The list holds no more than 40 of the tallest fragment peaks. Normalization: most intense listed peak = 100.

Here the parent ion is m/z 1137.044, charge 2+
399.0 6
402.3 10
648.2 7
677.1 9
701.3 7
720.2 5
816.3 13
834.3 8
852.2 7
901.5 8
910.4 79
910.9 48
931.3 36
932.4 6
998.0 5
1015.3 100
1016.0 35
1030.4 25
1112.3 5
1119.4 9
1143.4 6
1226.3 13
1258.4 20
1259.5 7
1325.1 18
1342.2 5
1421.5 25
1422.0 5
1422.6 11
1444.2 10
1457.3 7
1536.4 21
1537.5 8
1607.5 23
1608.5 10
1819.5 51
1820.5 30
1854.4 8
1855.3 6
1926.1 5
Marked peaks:
1015.3 b(9)
910.4 y(17)^2+
1819.5 y(17)
931.3 y(9)
1016.0 y(19)^2+
1820.5 y(17) M+1
1421.5 y(13)
1030.4 y(10)
1607.5 y(15)
1536.4 y(14)
1258.4 y(12)
1226.3 b(11)-17
816.3 y(8)
1608.5 y(15) M+1
402.3 y(4)
901.5 y(17)-18^2+
1854.4 b(17)-17
834.3 b(8)-18
1537.5 y(14) M+1
701.3 y(7)
852.2 b(8)
648.2 b(6)-18
1259.5 y(12) M+1
1457.3 b(13)
1855.3 b(17)-17 M+1
932.4 y(9) M+1
1143.4 y(11)
998.0 b(9)-17
1112.3 b(10)-18
1342.2 b(12)
720.2 b(7)-17
Call: QDPLPDADYDLVDDEAVAALK
Confidence: 99%
Formula: C99H153N23O38 | Matched intensity: 83% | Bond coverage: 12 of 20 | Protein: Catalase-peroxidase (katG, O73955) | Residues: 419-439 | Taxon: Halobacterium salinarum | Observed mass: 2272.073 Da | Cleavage: one end was not made by the enzyme | Residues the ladder does not order: Q1-D2, P3-L4, P5-D6, E15-V17, A18-K21

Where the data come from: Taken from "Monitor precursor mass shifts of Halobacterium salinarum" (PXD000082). The study's record names Halobacterium salinarum and Homo sapiens. Sample conditions: strain: NRC-1; material: gas vesicle-depleted cell lysate; medium: complex Halobacterium medium with trace metals (CM+). The proteins were cleaved with trypsin. For these measurements the instrument was LTQ Orbitrap and fragmentation was done by CID. Fragment masses are of low resolution, good to about 0.5 m/z.